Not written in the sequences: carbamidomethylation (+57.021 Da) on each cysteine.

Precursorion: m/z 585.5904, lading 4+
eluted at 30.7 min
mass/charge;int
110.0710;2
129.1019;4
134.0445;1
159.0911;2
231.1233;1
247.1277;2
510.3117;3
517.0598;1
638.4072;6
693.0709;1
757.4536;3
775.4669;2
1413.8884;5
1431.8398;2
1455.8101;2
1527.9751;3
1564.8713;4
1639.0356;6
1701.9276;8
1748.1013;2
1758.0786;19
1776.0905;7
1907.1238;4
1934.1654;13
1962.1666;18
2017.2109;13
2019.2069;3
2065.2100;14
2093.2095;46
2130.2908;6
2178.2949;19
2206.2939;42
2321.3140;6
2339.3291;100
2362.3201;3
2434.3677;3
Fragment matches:
- 2339.3291: precursor
- 2093.2095: b18
- 2206.2939: b19
- 2178.2949: a19
- 1758.0786: b16-18
- 1962.1666: b17
- 2065.2100: a18
- 1934.1654: a17
- 1701.9276: y14
- 1776.0905: b16
- 638.4072: b6
- 1639.0356: b15
- 1413.8884: b13
- 1564.8713: y13
- 757.4536: b7-18
- 510.3117: b5
- 1748.1013: a16
- 159.0911: immonium W
- 247.1277: y2
- 775.4669: b7
- 110.0710: immonium H
- 134.0445: y1
Best match: ARGPKKHLKRVAAPKHWMLD, 90%
PTMs: none; Molecular formula: C106H175N35O23S; Calculated mass: 2338.3321 Da; Mass error: +0.2 ppm; Share of listed intensity explained: 86%

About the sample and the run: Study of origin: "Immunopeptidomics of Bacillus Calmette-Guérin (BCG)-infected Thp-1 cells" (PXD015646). Sample details: organism: Homo sapiens infected with Mycobacterium bovis BCG; strain: THP-1; material: macrophage-like cells (PMA-differentiated); treatment: infection with BCG-GFP; extract: HLA class I-bound peptides (W6/32 immunoprecipitation); fraction: pooled even HPLC fractions. Protease treatment was omitted before the peptides were measured. Spectra from Orbitrap Fusion Lumos.